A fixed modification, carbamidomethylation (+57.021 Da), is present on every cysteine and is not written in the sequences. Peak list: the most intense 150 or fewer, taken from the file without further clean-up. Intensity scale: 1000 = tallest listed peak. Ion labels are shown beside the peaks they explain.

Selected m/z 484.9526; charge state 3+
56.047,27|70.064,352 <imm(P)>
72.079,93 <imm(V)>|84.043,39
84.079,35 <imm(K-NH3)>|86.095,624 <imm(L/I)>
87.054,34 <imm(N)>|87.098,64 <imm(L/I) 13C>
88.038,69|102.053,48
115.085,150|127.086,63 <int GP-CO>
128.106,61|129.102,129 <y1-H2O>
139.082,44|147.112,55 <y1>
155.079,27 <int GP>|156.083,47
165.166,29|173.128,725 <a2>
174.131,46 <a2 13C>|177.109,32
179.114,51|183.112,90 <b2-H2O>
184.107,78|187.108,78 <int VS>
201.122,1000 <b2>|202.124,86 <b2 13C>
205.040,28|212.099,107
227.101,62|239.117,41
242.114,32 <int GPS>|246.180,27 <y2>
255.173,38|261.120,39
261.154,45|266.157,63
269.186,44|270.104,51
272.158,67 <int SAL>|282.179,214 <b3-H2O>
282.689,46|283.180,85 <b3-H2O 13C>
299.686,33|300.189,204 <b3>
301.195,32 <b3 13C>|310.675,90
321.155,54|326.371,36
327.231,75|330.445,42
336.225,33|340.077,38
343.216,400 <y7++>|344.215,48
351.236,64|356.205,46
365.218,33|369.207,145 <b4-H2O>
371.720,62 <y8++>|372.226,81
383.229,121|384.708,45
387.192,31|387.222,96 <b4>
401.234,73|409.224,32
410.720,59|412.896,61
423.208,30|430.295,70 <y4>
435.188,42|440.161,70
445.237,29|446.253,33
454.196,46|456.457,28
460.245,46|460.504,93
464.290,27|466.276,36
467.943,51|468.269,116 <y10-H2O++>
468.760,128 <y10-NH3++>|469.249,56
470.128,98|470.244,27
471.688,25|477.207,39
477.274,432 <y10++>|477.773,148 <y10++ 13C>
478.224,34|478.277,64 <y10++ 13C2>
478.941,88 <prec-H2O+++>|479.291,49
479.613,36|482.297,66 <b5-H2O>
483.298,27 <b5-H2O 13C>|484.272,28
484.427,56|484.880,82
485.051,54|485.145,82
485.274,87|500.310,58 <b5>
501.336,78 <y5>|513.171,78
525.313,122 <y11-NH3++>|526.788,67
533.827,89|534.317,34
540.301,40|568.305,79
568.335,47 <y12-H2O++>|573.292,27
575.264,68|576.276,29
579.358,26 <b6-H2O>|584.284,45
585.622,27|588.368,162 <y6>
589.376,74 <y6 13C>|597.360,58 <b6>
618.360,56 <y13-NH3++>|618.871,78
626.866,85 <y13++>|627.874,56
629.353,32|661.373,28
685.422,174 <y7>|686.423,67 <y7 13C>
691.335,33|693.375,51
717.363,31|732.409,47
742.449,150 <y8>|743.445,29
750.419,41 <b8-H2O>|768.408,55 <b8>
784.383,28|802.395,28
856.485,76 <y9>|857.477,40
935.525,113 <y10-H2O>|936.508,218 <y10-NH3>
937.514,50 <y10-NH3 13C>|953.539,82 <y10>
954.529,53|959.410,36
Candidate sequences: {"TVVSIPNGPSALAVK": 0.99}
Modified residues: none; Formula: C65H113N17O20; Calculated monoisotopic mass: 1451.8348 Da; Mass error: +0.8 ppm; Explained intensity: 62%; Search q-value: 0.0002; Order taken from the database: T1-V2, L12-A13

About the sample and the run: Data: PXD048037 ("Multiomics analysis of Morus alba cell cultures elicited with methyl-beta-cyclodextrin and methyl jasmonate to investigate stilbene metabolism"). The sample was obtained from Morus alba. The sample: material: suspension culture cells; extract: total protein, phenol extraction, tryptic digest. Protein cleavage by trypsin. Precursors were fragmented using CID; instrument: 6550 iFunnel Q-TOF LC/MS.